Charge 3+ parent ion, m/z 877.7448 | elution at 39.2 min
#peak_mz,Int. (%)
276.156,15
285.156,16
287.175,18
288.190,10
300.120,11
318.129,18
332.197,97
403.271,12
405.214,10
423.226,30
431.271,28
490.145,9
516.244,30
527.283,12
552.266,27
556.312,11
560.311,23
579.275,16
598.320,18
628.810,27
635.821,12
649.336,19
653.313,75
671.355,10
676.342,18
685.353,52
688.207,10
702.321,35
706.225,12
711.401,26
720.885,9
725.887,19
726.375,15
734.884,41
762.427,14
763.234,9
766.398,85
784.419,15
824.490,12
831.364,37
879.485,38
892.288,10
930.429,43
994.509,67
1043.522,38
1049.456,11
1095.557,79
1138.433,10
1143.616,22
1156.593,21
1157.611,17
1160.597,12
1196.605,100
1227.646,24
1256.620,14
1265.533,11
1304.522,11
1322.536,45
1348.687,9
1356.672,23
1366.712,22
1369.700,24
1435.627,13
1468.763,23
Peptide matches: {"ALFVEN(+0.98)GDSDSEGLTTDIITEFEK": "90%"}
Modifications: deamidation on N6 | Elemental formula: C114H175N25O46 | Error: +0.1 ppm | Intensity explained: 50% | Bond coverage: 15 of 23 | Protein match: Dps family protein (MXAN_1562, Q1DC09) | Observed mass: 2630.213 Da | Residues the ladder does not order: A1-F3, N6-D10, S11-E12, E23-K24
Ions assigned:
  276.156 y2
  300.120 internal-TTD-H2O
  318.129 internal-TTD
  332.197 b3
  403.271 a4
  405.214 y3-H2O
  423.226 y3
  431.271 b4
  552.266 y4
  560.311 b5
  653.313 y5
  766.398 y6
  879.485 y7
  994.509 y8
  1049.456 b10
  1095.557 y9
  1196.605 y10
  1304.522 b13-H2O
  1322.536 b13
  1348.687 y12-H2O
  1366.712 y12
  1435.627 b14

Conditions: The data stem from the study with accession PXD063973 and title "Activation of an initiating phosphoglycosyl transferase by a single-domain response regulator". Derived from Myxococcus xanthus DK 1622. Experimental condition: strain: DK1622 background; material: cells. Peptides were generated by digestion with trypsin. The spectra come from Orbitrap Exploris 480, and fragmentation was by HCD.